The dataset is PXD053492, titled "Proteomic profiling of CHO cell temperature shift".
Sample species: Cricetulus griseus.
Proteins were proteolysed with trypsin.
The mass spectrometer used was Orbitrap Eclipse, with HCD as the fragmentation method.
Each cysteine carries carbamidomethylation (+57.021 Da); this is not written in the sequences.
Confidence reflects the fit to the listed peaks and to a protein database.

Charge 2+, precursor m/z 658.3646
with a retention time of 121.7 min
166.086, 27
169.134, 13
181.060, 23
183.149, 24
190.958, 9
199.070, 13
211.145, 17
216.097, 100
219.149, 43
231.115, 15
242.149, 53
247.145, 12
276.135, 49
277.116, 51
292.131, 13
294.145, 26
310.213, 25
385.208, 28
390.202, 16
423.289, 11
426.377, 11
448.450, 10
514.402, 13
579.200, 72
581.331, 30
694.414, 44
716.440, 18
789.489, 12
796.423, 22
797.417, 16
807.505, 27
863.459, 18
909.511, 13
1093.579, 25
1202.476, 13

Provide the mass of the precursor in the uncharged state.
Mass (neutral) 1314.715 Da, computed as (m/z − 1.00728) × 2.

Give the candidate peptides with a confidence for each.
SQPISSPVILQF
Chance of being right: 99%

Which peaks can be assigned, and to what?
[(166.086, "y1"), (294.145, "y2"), (716.440, "y6"), (216.097, "b2"), (796.423, "b8"), (909.511, "b9"), (276.135, "y2-H2O"), (277.116, "y2-NH3"), (390.202, "y3-NH3"), (199.070, "b2-NH3"), (310.213, "int PVI"), (385.208, "int PISS"), (581.331, "int PISSPV")]

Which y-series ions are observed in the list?
y1, y2 and y6.

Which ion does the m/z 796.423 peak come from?
m/z: 796.423 | Ion: b8 | Description: the first 8 residues (SQPISSPV), charge 1+